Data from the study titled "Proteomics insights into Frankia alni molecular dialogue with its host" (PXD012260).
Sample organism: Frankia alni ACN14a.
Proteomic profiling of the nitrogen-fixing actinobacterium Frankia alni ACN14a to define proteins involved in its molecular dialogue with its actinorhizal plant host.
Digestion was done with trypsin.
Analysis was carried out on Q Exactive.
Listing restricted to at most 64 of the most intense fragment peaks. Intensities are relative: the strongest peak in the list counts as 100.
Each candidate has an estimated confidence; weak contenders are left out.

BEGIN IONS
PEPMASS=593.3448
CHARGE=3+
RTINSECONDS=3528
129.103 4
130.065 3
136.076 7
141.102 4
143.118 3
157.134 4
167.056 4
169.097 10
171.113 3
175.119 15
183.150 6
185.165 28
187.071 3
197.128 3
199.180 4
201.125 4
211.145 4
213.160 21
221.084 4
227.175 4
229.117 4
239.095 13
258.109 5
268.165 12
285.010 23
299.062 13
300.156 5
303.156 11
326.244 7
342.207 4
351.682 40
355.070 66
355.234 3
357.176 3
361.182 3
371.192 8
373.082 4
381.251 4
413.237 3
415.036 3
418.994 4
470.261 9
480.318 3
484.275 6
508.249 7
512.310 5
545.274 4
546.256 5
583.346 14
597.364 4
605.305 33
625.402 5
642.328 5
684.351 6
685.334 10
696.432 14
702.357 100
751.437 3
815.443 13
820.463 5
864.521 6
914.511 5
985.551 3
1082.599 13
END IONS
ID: VILLDAAPAVLPPFGER
Conf.: confident
Also possible: none close
Elemental formula: C84H136N20O22; Monoisotopic mass: 1777.0138 Da; Mass error: -0.7 ppm; Bond coverage: 11 of 16; Protein match: NADH:ubiquinone reductase (non-electrogenic) (ndh, Q0RQ99); Observed mass: 1777.013 Da
Ions assigned: 175.12 is y1+ +R, 361.18 is y3+ +GE, 508.25 is y4+ +F, 605.31 is y5+ +P, 303.16 is y5++, 702.36 is y6+ +P, 351.68 is y6++, 815.44 is y7+ +L, 914.51 is y8+ +V, 985.55 is y9+ +A, 1082.60 is y10+ +P, 213.16 is b2+ +VI, 326.24 is b3+ +L, 696.43 is b7+, 864.52 is b9+ +PA, 684.35 is y6-H2O+, 685.33 is y6-NH3+, 484.28 is y9-H2O++, 185.17 is a2+, 141.10 is AP-CO internal, 143.12 is AV-CO internal, 169.10 is AP internal, 171.11 is AV internal, 183.15 is LP-CO internal, 187.07 is DA internal, 199.18 is IL-CO internal, 201.13 is LD-CO internal, 211.15 is LP internal, 227.18 is IL internal, 229.12 is LD internal, 258.11 is DAA internal, 268.17 is PAV internal, 300.16 is LDA internal, 371.19 is LDAA internal, 381.25 is PAVL internal, 413.24 is LLDA internal